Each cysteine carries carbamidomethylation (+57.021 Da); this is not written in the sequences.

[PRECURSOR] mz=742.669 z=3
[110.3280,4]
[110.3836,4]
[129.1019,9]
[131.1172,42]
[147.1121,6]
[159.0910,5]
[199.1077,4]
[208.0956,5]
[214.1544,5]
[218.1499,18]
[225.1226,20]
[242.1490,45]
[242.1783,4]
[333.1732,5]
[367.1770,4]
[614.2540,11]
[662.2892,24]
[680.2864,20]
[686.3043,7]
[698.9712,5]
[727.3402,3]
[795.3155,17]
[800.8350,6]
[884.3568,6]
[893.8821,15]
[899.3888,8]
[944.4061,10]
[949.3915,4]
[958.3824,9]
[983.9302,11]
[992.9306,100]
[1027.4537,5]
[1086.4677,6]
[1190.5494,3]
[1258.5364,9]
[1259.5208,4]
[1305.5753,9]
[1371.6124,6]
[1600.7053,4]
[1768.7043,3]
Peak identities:
147.1121,y1+
218.1499,y2+
333.1732,y3+
680.2864,y6+
795.3155,y7+
958.3824,y8+
1086.4677,y9+
1258.5364,y11+
1371.6124,y12+
686.3043,y12++
1600.7053,y14+
800.8350,y14++
893.8821,y15++
944.4061,y16++
992.9306,y17++
242.1490,b2+
129.1019,y1-H2O+
662.2892,y6-H2O+
983.9302,y17-H2O++
225.1226,b2-NH3+
214.1544,a2+
199.1077,int. PT
614.2540,int. PTWND
727.3402,int. PTWNDL
159.0910,immonium W
Plausible peptides: {"LQPTWNDLGDKYN(+0.98)SMEDAK": 0.99}
Calculated monoisotopic mass: 2224.9947 Da
Share of listed intensity explained: 77%
Backbone bonds with an ion: 13 of 18
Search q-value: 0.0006

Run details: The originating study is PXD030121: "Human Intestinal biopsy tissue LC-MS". The sample was prepared from Homo sapiens. Experimental condition: material: colon biopsy tissue; clinical group: severe ulcerative colitis; treatment: none (no infliximab history). Digestion protease: trypsin. Instrument: Orbitrap Exploris 480, HCD.